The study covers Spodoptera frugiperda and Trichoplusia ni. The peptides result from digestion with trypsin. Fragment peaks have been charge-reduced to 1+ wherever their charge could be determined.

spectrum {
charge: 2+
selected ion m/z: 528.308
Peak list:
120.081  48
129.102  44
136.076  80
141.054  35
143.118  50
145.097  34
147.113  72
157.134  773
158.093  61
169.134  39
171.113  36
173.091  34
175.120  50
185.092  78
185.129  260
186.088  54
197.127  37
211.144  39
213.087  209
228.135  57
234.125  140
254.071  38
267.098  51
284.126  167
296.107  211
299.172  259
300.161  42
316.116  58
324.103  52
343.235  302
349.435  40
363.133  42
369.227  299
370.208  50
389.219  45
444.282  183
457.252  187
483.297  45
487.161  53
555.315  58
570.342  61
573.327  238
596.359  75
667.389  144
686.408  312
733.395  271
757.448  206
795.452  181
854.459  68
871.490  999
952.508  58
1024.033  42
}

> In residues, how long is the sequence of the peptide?
The peptide has 10 residues.

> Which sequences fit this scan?
AINAIETPVK
ID confidence: firm, 99%

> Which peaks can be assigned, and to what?
- 129.10: y1-H2O
- 147.11: y1
- 157.13: a2
- 158.09: int(NA-CO)
- 169.13: int(PV-CO)
- 185.13: b2
- 186.09: int(NA)
- 197.13: int(PV)
- 228.14: int(IN)
- 299.17: b3
- 343.24: y3
- 370.21: b4
- 444.28: y4
- 483.30: b5
- 555.32: y5-H2O
- 573.33: y5
- 686.41: y6
- 757.45: y7
- 854.46: y8-NH3
- 871.49: y8